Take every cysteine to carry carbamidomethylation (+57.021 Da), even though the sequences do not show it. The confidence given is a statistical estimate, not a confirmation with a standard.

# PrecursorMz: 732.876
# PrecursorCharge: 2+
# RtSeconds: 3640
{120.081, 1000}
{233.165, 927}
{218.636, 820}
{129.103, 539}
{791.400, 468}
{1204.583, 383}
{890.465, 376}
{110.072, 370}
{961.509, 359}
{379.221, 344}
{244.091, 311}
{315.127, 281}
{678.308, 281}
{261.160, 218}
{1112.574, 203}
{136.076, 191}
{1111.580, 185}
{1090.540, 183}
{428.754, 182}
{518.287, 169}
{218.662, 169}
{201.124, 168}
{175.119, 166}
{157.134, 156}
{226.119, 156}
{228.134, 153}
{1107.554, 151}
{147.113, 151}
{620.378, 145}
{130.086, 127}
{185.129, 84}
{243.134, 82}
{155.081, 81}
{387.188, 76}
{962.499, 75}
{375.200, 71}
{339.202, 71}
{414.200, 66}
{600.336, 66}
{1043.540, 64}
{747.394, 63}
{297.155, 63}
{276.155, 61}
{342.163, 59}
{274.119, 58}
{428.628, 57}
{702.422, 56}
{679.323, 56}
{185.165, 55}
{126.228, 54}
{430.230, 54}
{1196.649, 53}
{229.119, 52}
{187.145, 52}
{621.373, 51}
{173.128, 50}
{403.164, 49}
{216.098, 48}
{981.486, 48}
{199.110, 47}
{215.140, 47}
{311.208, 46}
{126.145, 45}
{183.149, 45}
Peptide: FINEAVLCLEEK
ID confidence: firm
Formula: C65H105N15O21S; Theoretical neutral mass: 1463.7330 Da; Cleavages seen: 9 of 11; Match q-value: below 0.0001; Protein match: Trifunctional enzyme subunit alpha, mitochondrial (Mtpalpha, Q9V397); Protein positions: 694-705; Precursor neutral mass: 1463.737 Da
Annotated peaks: imm. F at 120.081, y1-H2O at 129.103, y1-NH3 at 130.086, y1 at 147.113, internal-LE-CO at 215.140, internal-NE-CO at 216.098, internal-IN at 228.134, a2 at 233.165, internal-LE at 243.134, internal-NE at 244.091, b2 at 261.160, internal-LC at 274.119, y2 at 276.155, b3 at 375.200, y3-H2O at 387.188, internal-CLE at 403.164, internal-NEAV at 414.200, y4 at 518.287, y5 at 678.308, y6 at 791.400, y7 at 890.465, y8 at 961.509, b9-NH3 at 1043.540, y9 at 1090.540, y10 at 1204.583

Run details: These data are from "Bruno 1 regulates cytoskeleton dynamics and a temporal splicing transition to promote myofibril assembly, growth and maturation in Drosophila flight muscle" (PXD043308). The sample was obtained from Drosophila melanogaster. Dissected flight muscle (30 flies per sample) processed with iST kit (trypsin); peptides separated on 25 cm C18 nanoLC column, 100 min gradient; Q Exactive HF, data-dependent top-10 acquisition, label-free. The sample: material: flight muscle. Digestion: trypsin. Spectra were recorded on Q Exactive HF using HCD fragmentation.